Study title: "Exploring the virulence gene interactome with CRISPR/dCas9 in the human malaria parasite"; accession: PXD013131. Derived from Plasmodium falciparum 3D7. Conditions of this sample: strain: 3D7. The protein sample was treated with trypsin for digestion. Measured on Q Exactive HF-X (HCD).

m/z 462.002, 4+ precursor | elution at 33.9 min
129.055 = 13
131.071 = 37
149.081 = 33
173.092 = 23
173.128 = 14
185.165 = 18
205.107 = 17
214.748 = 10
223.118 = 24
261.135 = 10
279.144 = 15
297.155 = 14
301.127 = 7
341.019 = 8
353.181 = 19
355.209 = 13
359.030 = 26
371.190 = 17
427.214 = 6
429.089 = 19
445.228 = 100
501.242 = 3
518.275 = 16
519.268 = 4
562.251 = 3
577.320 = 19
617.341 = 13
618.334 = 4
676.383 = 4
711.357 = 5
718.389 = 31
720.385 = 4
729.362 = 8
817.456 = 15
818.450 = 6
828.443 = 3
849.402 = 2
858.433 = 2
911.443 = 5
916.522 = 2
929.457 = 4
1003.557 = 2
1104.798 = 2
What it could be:
- AEGKGQGTLSVVTVYHAK (prob. 90%)
PTMs: none | Intensity explained: 20% | Bonds covered: 7 of 17 | Protein match: Complement C3 (C3, Q2UVX4) | Species: Bos taurus | Residues the ladder does not order: A1-L9, H16-K18
Peaks accounted for: 173.092 = a2, 355.209 = y3, 501.242 = y4-NH3, 518.275 = y4, 617.341 = y5, 718.389 = y6, 817.456 = y7, 916.522 = y8, 1003.557 = y9